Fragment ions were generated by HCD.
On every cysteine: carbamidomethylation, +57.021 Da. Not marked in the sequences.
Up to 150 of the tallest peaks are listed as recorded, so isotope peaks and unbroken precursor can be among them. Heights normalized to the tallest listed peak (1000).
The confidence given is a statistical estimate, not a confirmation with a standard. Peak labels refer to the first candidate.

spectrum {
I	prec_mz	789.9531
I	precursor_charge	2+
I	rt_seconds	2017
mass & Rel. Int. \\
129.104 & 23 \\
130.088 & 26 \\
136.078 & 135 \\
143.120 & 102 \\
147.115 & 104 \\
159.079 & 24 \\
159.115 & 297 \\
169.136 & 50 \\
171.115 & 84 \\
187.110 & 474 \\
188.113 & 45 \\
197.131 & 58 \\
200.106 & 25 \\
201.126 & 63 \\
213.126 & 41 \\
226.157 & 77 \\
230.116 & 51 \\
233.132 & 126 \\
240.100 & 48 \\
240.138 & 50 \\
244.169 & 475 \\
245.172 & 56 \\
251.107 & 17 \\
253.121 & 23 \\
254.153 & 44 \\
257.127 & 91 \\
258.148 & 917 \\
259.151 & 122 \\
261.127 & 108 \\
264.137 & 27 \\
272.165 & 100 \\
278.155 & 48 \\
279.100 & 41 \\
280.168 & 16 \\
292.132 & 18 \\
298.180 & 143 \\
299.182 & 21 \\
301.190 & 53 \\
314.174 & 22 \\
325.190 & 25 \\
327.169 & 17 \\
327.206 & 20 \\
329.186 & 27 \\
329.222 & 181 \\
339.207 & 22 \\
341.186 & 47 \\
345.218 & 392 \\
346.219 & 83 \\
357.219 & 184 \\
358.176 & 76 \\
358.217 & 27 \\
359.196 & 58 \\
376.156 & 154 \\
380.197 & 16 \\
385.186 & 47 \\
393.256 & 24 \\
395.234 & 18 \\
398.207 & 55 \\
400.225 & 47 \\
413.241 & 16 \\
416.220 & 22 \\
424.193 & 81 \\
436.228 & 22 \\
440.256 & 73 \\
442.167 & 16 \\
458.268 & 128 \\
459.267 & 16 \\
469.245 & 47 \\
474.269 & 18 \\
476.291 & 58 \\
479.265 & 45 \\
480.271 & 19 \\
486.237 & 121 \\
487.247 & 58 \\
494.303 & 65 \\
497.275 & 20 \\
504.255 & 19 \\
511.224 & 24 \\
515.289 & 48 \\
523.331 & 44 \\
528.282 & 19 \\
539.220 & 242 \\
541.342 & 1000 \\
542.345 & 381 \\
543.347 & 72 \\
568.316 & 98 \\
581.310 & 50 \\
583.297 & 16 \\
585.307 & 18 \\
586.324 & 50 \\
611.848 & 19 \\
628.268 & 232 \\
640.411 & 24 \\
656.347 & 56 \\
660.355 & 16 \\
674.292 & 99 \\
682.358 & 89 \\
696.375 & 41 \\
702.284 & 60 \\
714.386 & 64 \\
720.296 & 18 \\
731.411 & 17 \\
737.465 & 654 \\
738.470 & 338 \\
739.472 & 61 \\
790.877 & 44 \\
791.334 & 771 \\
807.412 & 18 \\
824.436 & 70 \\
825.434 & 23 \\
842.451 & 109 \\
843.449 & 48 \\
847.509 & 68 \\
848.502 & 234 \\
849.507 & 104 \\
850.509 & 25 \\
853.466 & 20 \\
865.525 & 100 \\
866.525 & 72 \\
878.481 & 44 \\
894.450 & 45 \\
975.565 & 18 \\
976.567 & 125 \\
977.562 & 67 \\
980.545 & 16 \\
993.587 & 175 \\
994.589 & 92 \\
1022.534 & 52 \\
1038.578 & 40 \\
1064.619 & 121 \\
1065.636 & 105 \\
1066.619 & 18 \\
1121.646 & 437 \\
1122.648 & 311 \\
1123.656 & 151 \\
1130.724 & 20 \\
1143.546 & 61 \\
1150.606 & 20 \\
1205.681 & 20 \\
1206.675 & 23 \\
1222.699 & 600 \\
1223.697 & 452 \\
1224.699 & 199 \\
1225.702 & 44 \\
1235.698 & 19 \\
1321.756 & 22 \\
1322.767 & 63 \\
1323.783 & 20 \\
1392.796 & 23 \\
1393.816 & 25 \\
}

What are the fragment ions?
- y1, 147.115
- y2, 244.169
- y3, 345.218
- y5, 541.342
- y6, 640.411
- y7, 737.465
- y8, 865.525
- y9, 993.587
- y10, 1064.619
- y11, 1121.646
- y12, 1222.699
- y12++, 611.848
- y13, 1321.756
- y14, 1392.796
- b2, 187.110
- b3, 258.148
- b4, 357.219
- b5, 458.268
- b6, 515.289
- b7, 586.324
- b8, 714.386
- b9, 842.451
- b11, 1038.578
- y1-H2O, 129.104
- y1-NH3, 130.088
- y2-H2O, 226.157
- y3-H2O, 327.206
- y5-H2O, 523.331
- y8-H2O, 847.509
- y8-NH3, 848.502
- y9-H2O, 975.565
- y9-NH3, 976.567
- y12-NH3, 1205.681
- b3-H2O, 240.138
- b4-H2O, 339.207
- b5-H2O, 440.256
- b6-H2O, 497.275
- b7-H2O, 568.316
- b8-H2O, 696.375
- b9-H2O, 824.436
- a2, 159.115
- a4, 329.222
- VA-CO internal, 143.120
- TG internal, 159.079
- PV-CO internal, 169.136
- VA internal, 171.115
- PV internal, 197.131
- AQ internal, 200.106
- VT internal, 201.126
- TGA internal, 230.116
- AVT-H2O internal, 254.153
- QQ internal, 257.127
- AVT internal, 272.165
- PVT-H2O internal, 280.168
- PVT internal, 298.180
- QPV internal, 325.190
- AVTG internal, 329.186
- TGAQ internal, 358.176
- GAQQ internal, 385.186
- PVPV internal, 393.256
- PVTP internal, 395.234
- PVPVT internal, 494.303
- b2 isotope, 188.113
- y2 isotope, 245.172
- b3 isotope, 259.151
- PVT internal isotope, 299.182
- y3 isotope, 346.219
- b5 isotope, 459.267
- y5 isotope, 542.345
- y5 2nd isotope, 543.347
- y7 isotope, 738.470
- y7 2nd isotope, 739.472
- b9-H2O isotope, 825.434
- b9 isotope, 843.449
- y8-NH3 isotope, 849.507
- y8-NH3 2nd isotope, 850.509
- y8 isotope, 866.525
- y9-NH3 isotope, 977.562
- y9 isotope, 994.589
- y11 isotope, 1122.648
- y11 2nd isotope, 1123.656
- y12-NH3 isotope, 1206.675
- y12 isotope, 1223.697
- y12 2nd isotope, 1224.699
- y12 3rd isotope, 1225.702

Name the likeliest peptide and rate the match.
SVAVTGAQQPVPVTPK - 99%

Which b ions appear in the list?
b2, b3, b4, b5, b6, b7, b8, b9 and b11.

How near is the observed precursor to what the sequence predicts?
The calculated m/z equals 789.9461; accordingly, the error equals +8.8 ppm.

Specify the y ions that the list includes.
y1, y2, y3, y5, y6, y7, y8, y9, y10, y11, y12, y13 and y14.